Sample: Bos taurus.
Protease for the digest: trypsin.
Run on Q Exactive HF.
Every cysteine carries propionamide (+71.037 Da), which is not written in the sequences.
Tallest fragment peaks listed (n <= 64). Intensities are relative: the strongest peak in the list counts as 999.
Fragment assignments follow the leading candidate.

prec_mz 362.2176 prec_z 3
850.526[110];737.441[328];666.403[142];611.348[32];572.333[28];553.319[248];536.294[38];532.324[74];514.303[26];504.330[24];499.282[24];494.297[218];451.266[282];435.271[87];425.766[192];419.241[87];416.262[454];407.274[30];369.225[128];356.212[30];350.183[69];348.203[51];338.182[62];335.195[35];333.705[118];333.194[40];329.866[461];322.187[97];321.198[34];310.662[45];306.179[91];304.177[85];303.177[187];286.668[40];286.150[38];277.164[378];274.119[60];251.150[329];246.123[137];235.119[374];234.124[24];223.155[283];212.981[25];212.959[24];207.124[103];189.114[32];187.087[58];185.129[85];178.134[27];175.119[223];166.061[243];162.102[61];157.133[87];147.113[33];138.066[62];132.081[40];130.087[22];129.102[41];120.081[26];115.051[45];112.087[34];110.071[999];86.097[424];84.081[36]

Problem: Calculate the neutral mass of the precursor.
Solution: It comes to 1083.631 Da, via (m/z − 1.00728) × 3.

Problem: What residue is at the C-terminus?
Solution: Arginine, R.

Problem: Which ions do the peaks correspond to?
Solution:
175.119: y1 +R
303.177: y2 +Q
416.262: y3 +L
553.319: y4 +H
277.164: y4^2
666.403: y5 +I
333.705: y5^2
737.441: y6 +A
369.225: y6^2
850.526: y7 +L
425.766: y7^2
494.297: y8^2 +H
329.866: y8^3
235.119: b2 +PH
348.203: b3 +L
419.241: b4 +A
532.324: b5 +I
335.195: b6^2 +H
286.150: y2-17
536.294: y4-17
207.124: a2
504.330: a5
356.212: p-18^3
157.133: internal LA-28
185.129: internal LA
223.155: internal HL-28
251.150: internal HL
322.187: internal HLA
435.271: internal HLAI
86.097: L/I immonium
110.071: H immonium
112.087: R-17 immonium

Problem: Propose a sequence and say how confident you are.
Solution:
#1 PHLAIHLQR | 99%